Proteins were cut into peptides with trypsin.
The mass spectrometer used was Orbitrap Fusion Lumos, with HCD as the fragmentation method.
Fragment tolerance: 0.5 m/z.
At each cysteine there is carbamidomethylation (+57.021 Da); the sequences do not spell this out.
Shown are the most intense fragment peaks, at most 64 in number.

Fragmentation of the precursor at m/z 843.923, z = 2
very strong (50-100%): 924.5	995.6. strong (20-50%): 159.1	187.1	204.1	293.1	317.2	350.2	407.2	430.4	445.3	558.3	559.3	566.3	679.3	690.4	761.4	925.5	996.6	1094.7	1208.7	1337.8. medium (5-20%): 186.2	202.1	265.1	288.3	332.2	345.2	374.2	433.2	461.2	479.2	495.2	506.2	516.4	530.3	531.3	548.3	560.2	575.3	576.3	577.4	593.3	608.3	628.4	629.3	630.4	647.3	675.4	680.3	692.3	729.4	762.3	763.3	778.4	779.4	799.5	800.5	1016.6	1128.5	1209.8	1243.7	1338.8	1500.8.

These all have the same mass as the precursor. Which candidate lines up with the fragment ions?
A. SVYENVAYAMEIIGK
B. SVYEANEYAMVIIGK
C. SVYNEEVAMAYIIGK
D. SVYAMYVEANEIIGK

SVYENVAYAMEIIGK, labeled A.

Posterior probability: 0.99
Peak annotations: 204.1: y2 +GK | 317.2: y3 +I | 430.4: y4 +I | 559.3: y5 +E | 690.4: y6 +M | 761.4: y7 +A | 924.5: y8 +Y | 995.6: y9 +A | 1094.7: y10 +V | 1208.7: y11 +N | 1337.8: y12 +E | 1500.8: y13 +Y | 800.5: y14(2+) +V | 187.1: b2 +SV | 350.2: b3 +Y | 479.2: b4 +E | 593.3: b5 +N | 692.3: b6 +V | 1128.5: b10 | 186.2: y2-H2O | 332.2: b3-H2O | 461.2: b4-H2O | 575.3: b5-H2O | 576.3: b5-NH3 | 675.4: b6-NH3 | 159.1: a2 | 560.2: y5 M+1 | 762.3: y7 M+1 | 925.5: y8 M+1 | 996.6: y9 M+1 | 1209.8: y11 M+1 | 1338.8: y12 M+1